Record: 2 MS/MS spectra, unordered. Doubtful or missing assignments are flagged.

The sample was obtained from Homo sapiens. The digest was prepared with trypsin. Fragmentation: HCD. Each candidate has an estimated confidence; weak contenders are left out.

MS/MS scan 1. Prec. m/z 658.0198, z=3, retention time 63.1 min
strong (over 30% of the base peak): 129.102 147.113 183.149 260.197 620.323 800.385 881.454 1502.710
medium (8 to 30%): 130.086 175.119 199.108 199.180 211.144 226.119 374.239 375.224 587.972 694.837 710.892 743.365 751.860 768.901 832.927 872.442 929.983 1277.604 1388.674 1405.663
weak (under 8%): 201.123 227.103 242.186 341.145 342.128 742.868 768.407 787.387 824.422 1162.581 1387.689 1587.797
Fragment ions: 147.113 y1, 260.197 y2, 374.239 y3, 710.892 y12²⁺, 768.407 y13²⁺, 832.927 y14²⁺, 881.454 y15²⁺, 587.972 y15³⁺, 929.983 y16²⁺, 620.323 y16³⁺, 211.144 b2, 129.102 y1-H2O, 130.086 y1-NH3, 242.186 y2-H2O, 824.422 y14-NH3²⁺, 872.442 y15-H2O²⁺, 183.149 a2, 199.108 internal-PQ[Deamidated]-CO, 201.123 internal-LS, 227.103 internal-PQ[Deamidated], 342.128 internal-PQ[Deamidated]D
Best hit: LPPQ[Deamidated]DFLDRLSSLDNLK [possible]; alternatively LPPQDFLDRLSSLDN[Deamidated]LK [possible]
Positional isomers that this scan does not fully resolve.
Protein match: Cytoskeleton-associated protein 4 (CKAP4, Q07065) | Protein positions: 524-540 | Measured neutral mass: 1971.038 Da

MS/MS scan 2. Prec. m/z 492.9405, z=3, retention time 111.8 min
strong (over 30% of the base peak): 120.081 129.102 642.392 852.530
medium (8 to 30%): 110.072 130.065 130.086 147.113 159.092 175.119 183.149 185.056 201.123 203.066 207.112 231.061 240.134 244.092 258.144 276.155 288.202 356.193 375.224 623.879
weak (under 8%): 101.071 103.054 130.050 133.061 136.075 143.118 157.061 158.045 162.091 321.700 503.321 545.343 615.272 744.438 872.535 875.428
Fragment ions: 147.113 y1, 276.155 y2, 375.224 y3, 503.321 y4, 623.879 y10²⁺, 231.061 b2, 615.272 b5, 875.428 b7, 129.102 y1-H2O, 130.086 y1-NH3, 258.144 y2-H2O, 203.066 a2, 120.081 imm(F)
Best hit: N[Deamidated]DLDRLFVKVEK [confident]
Modifications: deamidation on N1 | Explained intensity: 46% | Protein match: Cytoskeleton-associated protein 4 (CKAP4, Q07065) | Protein positions: 586-597 | Measured neutral mass: 1475.800 Da | Order taken from the database: N1-D2, L3-R5, L6-F7